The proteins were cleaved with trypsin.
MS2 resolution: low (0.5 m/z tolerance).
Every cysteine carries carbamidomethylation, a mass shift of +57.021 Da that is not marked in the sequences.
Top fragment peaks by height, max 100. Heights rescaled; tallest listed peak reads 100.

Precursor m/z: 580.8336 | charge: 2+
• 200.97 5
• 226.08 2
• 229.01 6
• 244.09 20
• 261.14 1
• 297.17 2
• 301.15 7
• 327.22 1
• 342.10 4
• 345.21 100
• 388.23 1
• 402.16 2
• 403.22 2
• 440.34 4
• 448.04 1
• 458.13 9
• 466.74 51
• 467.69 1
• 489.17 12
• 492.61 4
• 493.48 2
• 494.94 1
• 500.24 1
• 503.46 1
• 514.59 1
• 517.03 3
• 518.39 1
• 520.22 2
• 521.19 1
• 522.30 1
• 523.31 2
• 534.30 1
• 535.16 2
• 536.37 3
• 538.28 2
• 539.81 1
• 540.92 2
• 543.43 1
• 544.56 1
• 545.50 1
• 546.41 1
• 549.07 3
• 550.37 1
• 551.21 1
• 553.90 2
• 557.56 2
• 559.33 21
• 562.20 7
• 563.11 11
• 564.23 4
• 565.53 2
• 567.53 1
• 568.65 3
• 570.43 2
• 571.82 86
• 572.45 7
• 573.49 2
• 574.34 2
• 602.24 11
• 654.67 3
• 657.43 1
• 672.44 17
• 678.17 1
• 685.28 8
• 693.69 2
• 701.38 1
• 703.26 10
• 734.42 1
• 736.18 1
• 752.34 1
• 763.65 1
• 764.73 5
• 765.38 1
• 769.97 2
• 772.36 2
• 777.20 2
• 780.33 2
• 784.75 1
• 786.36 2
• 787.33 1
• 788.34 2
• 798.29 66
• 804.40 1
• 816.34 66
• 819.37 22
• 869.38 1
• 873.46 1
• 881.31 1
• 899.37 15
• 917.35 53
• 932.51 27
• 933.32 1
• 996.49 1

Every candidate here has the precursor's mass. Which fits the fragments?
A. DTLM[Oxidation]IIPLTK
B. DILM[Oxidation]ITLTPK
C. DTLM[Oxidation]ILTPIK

Option: B; peptide: DILM[Oxidation]ITLTPK. b and y ions matched in the spectrum: 4 for A, 16 for B and 5 for C.

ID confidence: 99%
Peak labels: y2 = 244.09, y3 = 345.21, y4 = 458.13, y5 = 559.33, y6 = 672.44, y7 = 819.37, y8 = 932.51, y8^2+ = 466.74, y9^2+ = 523.31, b2 = 229.01, b3 = 342.10, b4 = 489.17, b5 = 602.24, b6 = 703.26, b7 = 816.34, b8 = 917.35, y2-H2O = 226.08, b6-H2O = 685.28, b7-H2O = 798.29, b8-H2O = 899.37, a2 = 200.97, a5 = 574.34, prec-H2O^2+ = 571.82, y8 13C = 933.32